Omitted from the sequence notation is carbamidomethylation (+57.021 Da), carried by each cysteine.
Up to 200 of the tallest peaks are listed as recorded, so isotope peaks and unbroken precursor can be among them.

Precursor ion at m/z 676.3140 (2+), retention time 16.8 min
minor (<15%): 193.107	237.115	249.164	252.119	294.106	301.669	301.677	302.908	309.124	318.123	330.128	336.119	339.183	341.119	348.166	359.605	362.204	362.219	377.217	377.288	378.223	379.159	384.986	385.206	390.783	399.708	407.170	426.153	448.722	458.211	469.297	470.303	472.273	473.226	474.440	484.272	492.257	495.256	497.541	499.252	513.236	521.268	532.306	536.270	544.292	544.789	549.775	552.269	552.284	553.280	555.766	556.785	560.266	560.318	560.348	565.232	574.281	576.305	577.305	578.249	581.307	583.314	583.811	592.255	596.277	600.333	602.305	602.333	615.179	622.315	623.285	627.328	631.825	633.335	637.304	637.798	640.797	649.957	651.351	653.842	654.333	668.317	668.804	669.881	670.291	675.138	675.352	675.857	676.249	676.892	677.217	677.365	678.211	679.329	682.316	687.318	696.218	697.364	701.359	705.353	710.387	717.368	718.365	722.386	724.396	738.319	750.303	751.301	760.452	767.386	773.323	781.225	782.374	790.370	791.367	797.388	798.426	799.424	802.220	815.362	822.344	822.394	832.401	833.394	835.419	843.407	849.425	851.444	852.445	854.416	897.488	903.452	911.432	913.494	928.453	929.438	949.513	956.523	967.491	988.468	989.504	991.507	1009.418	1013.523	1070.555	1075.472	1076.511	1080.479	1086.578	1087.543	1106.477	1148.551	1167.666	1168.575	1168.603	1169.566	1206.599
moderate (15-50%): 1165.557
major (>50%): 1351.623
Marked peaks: 602.333 = y(5); 717.368 = y(6); 832.401 = y(7); 1165.557 = y(10); 640.797 = y(11) 2+; 750.303 = b(7); 1106.477 = b(10); 815.362 = y(7)-NH3; 928.453 = y(8)-NH3; 1148.551 = y(10)-NH3; 574.281 = y(10)-H2O 2+; 336.119 = int(DGY); 718.365 = y(6) isotope; 751.301 = b(7) isotope
First choice: ADGYIDDAERAR
Probability correct: 0.90
Alternative assignments: none
Modified residues: none; Precursor mass error: -2.2 ppm; Matched intensity: 20%; Protein's organism: Brucella abortus; Observed mass: 1350.613 Da
Further peaks fit a co-eluting peptide: YVVHQVANAYGK (2+), giving 552.284 = y(5); 627.328 = b(5); 722.386 = y(7); 1086.578 = y(10)

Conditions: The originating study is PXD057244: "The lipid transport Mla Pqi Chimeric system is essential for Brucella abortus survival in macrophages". Origin (species): Brucella abortus. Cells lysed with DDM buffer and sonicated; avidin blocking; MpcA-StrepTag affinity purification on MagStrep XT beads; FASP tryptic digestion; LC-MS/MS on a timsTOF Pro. The sample: material: cell lysate; extract: Strep-tag affinity pull-down of MpcA (MagStrep XT beads). Enzyme: trypsin. Acquisition instrument: timsTOF Pro.